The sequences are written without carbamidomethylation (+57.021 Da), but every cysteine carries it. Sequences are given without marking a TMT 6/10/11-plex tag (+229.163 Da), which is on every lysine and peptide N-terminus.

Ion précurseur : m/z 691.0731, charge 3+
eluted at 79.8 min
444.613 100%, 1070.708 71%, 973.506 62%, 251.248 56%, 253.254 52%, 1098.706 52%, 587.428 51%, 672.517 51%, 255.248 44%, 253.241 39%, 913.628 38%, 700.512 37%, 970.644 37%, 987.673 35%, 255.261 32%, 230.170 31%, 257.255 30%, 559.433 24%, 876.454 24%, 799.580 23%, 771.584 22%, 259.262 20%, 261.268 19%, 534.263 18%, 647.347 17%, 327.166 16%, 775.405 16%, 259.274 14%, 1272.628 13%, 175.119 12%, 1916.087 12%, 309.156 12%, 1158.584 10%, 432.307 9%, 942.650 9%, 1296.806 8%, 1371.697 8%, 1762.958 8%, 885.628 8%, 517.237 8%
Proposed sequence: KIVNGQPTQINTSGR
Confidence: 90%
PTMs: only the fixed ones
Chemical formula: C83[13C]8H157N25[15N]2O27
Calculated monoisotopic mass: 2070.1951 Da
Precursor mass error: +1.1 ppm
Intensity explained: 59%
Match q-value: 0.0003
From protein: Hemicentin (MGAL_10B047027, A0A8B6FU41)
Protein positions: 1582-1596
Protein's organism: Mytilus galloprovincialis
What each peak is:
175.12  y_1
230.17  whole tag
309.16  int. QPT-H2O
327.17  int. QPT
517.24  y_5-NH3
534.26  y_5
559.43  a_1
587.43  b_1
647.35  y_6
672.52  a_2
700.51  b_2
771.58  a_3
775.41  y_7
799.58  b_3
876.45  y_8
885.63  a_4
913.63  b_4
942.65  a_5
970.64  b_5
973.51  y_9
1070.71  a_6
1098.71  b_6
1158.58  y_11
1272.63  y_12
1296.81  b_8
1371.70  y_13

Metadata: In terms of species, the sample is from Mytilus galloprovincialis. Experimental condition: material: oocytes; multiplexed conditions: seawater control, DMSO 1.5 M, ethylene glycol 1.5 M, each cryoprotectant with flash freezing or monitored slow freezing; fraction: 8. Digested with trypsin. Measured on LTQ Orbitrap Elite.